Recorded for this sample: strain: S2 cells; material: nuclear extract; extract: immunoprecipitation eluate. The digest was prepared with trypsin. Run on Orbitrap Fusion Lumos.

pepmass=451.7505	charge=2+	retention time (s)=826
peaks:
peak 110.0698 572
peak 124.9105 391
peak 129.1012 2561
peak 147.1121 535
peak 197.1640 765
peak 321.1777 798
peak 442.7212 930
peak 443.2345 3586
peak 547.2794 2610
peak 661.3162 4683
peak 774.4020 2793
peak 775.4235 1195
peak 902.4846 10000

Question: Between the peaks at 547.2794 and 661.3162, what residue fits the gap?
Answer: Measured gap 114.0368 versus residue mass 114.0429: a match to asparagine (N).

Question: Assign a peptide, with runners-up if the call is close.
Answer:
1. KINPESSK - very strong

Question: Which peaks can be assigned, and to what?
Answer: [(129.1012, "y1-H2O"), (147.1121, "y1"), (321.1777, "y3"), (443.2345, "precursor-NH3(2+)"), (547.2794, "y5"), (661.3162, "y6"), (774.4020, "y7")]